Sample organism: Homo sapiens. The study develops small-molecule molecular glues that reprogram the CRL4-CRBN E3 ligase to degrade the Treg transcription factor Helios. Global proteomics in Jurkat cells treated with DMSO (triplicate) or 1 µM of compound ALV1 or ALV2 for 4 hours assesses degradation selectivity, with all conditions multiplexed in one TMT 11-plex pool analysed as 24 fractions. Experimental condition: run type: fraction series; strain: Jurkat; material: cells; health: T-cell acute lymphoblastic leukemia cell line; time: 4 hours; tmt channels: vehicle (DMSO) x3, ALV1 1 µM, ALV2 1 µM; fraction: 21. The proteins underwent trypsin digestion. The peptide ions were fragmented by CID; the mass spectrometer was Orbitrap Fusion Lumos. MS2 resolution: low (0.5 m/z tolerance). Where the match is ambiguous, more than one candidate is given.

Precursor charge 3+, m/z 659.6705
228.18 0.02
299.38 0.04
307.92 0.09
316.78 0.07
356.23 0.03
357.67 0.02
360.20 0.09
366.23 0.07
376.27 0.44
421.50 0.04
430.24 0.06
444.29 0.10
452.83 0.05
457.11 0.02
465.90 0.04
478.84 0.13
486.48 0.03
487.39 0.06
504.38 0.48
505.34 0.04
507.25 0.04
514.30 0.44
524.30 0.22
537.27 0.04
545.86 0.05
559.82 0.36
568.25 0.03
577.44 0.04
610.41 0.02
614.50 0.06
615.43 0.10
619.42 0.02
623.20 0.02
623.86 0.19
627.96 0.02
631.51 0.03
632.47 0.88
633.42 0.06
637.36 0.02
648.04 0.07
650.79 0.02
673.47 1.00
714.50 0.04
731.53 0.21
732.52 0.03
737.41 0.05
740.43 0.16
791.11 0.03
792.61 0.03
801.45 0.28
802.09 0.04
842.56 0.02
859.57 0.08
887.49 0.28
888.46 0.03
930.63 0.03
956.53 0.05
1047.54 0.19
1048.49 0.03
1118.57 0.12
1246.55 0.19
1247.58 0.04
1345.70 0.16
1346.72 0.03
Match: (tmt)-SMEYFC(cam)AQVQQK(tmt)
Confidence: 0.99
Theoretical neutral mass: 1975.9901 Da
Precursor mass error: -0.2 ppm
Explained intensity: 79%
Backbone bonds with an ion: 9 of 11
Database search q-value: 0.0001
Protein match: Isoform 3 of CLIP-associating protein 2 (CLASP2, O75122-3)
Ion assignments:
| m/z | ion |
|---|---|
| 316.78 | y3²⁺ |
| 376.27 | y1 |
| 444.29 | b5²⁺ |
| 465.90 | y6²⁺ |
| 486.48 | y2-H2O |
| 487.39 | y2-NH3 |
| 504.38 | y2 |
| 505.34 | y2 M+1 |
| 524.30 | b6²⁺ |
| 545.86 | y7²⁺ |
| 559.82 | b7²⁺ |
| 577.44 | b3 |
| 614.50 | y3-H2O |
| 619.42 | y8²⁺ |
| 623.86 | b8²⁺ |
| 632.47 | y3 |
| 633.42 | y3 M+1 |
| 673.47 | b9²⁺ |
| 714.50 | y4-NH3 |
| 731.53 | y4 |
| 732.52 | y4 M+1 |
| 737.41 | b10²⁺ |
| 740.43 | b4 |
| 792.61 | b11-H2O²⁺ |
| 801.45 | b11²⁺ |
| 859.57 | y5 |
| 887.49 | b5 |
| 888.46 | b5 M+1 |
| 930.63 | y6 |
| 1047.54 | b6 |
| 1048.49 | b6 M+1 |
| 1118.57 | b7 |
| 1246.55 | b8 |
| 1247.58 | b8 M+1 |
| 1345.70 | b9 |
| 1346.72 | b9 M+1 |